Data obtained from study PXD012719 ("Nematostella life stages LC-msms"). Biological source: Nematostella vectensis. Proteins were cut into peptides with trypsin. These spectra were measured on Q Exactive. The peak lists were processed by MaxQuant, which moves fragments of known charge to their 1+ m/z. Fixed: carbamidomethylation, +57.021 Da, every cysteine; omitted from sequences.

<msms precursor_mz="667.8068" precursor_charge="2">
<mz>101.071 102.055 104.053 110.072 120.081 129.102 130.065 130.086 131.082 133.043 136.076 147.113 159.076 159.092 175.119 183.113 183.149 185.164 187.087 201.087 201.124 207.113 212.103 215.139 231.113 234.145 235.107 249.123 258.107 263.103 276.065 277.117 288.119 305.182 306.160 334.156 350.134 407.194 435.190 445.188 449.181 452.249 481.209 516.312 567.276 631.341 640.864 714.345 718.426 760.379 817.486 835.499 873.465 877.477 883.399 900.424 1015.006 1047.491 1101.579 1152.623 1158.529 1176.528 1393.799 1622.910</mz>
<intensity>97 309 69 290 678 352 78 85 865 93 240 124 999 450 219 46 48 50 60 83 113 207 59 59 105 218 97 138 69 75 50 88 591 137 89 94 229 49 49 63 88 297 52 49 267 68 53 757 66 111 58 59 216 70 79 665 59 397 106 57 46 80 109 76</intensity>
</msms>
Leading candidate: SAEFWFDFASK (high)
Mods: none
Theoretical neutral mass: 1333.5979 Da
Matched intensity: 71%
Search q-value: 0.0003
Protein's organism: Nematostella vectensis
Peaks accounted for: b2 (159.076); a2 (131.082); y6 (714.345); F immonium (120.081); y7 (900.424); b3 (288.119); W immonium (159.092); y8 (1047.491); y1-H2O (129.102); E immonium (102.055); y4 (452.249); y5 (567.276); y2 (234.145); int EF-CO (249.123); y3 (305.182); y1 (147.113); int FD-CO (235.107); int FW (334.156); int FW-CO (306.160); int EF (277.117); int WFD (449.181); y1-NH3 (130.086); int AE (201.087); y9 (1176.528); y7-NH3 (883.399); int FD (263.103); int FDFA (481.209); b4 (435.190); a4 (407.194); y9-H2O (1158.529)